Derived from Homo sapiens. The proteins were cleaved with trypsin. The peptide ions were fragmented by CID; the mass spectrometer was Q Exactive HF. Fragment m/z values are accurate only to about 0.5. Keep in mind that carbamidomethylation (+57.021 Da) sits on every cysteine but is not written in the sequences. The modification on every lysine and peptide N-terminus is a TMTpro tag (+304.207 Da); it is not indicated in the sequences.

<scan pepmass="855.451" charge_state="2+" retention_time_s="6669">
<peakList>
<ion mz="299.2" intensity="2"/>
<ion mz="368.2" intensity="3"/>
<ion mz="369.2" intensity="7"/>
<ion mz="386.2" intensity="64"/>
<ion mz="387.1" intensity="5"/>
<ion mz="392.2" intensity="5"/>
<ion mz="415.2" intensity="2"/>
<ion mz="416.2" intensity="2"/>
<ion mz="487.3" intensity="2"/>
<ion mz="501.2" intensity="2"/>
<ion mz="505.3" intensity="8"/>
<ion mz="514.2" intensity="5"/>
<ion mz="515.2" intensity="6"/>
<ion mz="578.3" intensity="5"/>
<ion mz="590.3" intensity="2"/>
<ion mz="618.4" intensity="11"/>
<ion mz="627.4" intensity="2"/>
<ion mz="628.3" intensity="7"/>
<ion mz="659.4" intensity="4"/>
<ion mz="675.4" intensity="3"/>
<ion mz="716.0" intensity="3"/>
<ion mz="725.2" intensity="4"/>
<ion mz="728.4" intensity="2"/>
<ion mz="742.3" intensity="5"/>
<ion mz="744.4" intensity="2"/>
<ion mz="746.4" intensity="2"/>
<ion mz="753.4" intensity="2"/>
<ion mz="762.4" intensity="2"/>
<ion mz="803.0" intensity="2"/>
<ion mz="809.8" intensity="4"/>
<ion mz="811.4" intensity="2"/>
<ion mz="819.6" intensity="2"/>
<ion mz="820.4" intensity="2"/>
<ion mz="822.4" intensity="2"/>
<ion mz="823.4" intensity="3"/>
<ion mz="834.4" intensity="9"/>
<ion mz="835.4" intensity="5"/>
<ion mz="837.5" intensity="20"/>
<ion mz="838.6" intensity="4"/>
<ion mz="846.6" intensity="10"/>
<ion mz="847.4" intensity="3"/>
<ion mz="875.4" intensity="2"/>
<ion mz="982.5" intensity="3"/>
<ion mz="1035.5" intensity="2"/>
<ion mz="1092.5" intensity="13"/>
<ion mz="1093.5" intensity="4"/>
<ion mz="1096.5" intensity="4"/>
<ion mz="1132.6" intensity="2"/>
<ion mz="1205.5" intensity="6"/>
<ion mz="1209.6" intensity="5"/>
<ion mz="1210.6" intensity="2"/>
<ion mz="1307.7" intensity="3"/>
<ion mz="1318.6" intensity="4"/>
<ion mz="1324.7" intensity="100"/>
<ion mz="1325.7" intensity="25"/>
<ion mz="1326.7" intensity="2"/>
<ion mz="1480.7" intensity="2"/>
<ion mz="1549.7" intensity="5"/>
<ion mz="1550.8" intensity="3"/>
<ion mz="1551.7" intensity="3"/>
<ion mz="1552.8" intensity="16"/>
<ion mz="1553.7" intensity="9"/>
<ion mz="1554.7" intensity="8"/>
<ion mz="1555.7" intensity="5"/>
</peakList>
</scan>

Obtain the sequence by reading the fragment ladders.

The precursor's neutral mass is 1708.887 Da, given m/z 855.451 and charge 2+.

y-ion ladder, read starting at the C-terminus, from H2O plus a proton (19.018):
y(n) 386.2: +367.2 = a gap that this step does not resolve
y(n) 501.2: +115.0 = D
y(n) 728.4: +227.2 = a gap that could be A + R, or L/I + N, or Q + V
y(n) 875.4: +147.0 = F
y(n) 1035.5: +160.1 = C(+57.02)
y(n) 1092.5: +57.0 = G
y(n) 1205.5: +113.0 = L/I
y(n) 1318.6: +113.1 = L/I
How far from the last y ion to MH+? 391.3 = S with the terminal +304.21

From a start of one proton (1.007), the b ions read from the N-terminal end:
b1 392.2: +391.2 = S with the terminal +304.21
b2 505.3: +113.1 = L/I
b3 618.4: +113.1 = L/I
b4 675.4: +57.0 = G
b5 835.4: +160.0 = C(+57.02)
b6 982.5: +147.1 = F
b7 1096.5: +114.0 = N
b8 1209.6: +113.1 = L/I
b9 1324.7: +115.1 = D
Final b -> MH+ less water: 367.2 = a gap that this step does not resolve

Sequence with mass gaps: SLLGCFNLD(367.2 Da). Any L could be I.

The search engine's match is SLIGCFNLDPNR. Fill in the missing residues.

PNR accounts for the 367.2 gap (calc. 367.197).
Its calculated mass is 1708.889 Da, and the precursor gives 1708.887.

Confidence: high
Fragment ions:
y3-H2O+: 368.2
y3-NH3+: 369.2
y3+: 386.2
y3+ iso1: 387.1
b1+: 392.2
b2-H2O+: 487.3
y4+: 501.2
b2+: 505.3
a3+: 590.3
b3+: 618.4
b4+: 675.4
y6+: 728.4
b5+: 835.4
parent-H2O++: 846.6
y7+: 875.4
b6+: 982.5
y8+: 1035.5
y9+: 1092.5
y9+ iso1: 1093.5
b7+: 1096.5
y10+: 1205.5
b8+: 1209.6
b8+ iso1: 1210.6
b9-NH3+: 1307.7
y11+: 1318.6
b9+: 1324.7
b9+ iso1: 1325.7